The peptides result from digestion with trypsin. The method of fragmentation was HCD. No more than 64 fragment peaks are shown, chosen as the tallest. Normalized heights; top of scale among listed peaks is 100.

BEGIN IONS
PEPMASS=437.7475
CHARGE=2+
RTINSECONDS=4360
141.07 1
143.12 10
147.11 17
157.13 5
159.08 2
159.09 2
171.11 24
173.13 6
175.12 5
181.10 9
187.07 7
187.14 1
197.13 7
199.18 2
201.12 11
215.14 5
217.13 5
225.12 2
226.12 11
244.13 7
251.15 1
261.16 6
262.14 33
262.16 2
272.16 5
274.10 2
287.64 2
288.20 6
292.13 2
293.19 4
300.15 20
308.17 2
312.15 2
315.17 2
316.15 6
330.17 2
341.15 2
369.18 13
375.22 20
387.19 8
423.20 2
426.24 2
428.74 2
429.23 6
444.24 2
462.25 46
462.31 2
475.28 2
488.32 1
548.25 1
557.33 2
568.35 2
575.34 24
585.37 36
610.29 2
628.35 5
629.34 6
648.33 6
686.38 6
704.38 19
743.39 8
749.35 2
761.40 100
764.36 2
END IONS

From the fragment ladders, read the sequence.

The 2+ precursor at m/z 437.7475 corresponds to a neutral mass of 873.480 Da.

Stepping through the y ions from the C-terminus, beginning from water plus a proton (19.018):
y1 147.11: +128.09 = K
y2 262.14: +115.03 = D
y3 375.22: +113.08 = L/I
y4 462.25: +87.03 = S
y5 575.34: +113.09 = L/I
y6 704.38: +129.04 = E
y7 761.40: +57.02 = G
What remains between the final y ion and the whole peptide (MH+)? 113.09 = L/I

b series, N-terminal end first, starting from the mass of a proton (1.007):
b2 171.11: +170.10 = a gap that may be A + V, or G + L/I (this step gives no order)
b3 300.15: +129.04 = E

Matched to LGEISLDK, 873.481 Da calc. These steps cannot tell L from I.

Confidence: near certain
Fragment assignments: y1+ 147.11, y2+ 262.14, y3+ 375.22, y4+ 462.25, y5+ 575.34, y6+ 704.38, y7+ 761.40, b2+ 171.11, b3+ 300.15, y2-H2O+ 244.13, y4-H2O+ 444.24, y5-H2O+ 557.33, y6-H2O+ 686.38, y7-H2O+ 743.39, a2+ 143.12, a3+ 272.16, precursor-H2O++ 428.74, precursor-NH3++ 429.23, int. GE-CO 159.08, int. IS-CO 173.13, int. GE 187.07, int. IS 201.12, int. EIS-H2O 312.15, int. SLD 316.15, int. EIS 330.17, int. GEIS 387.19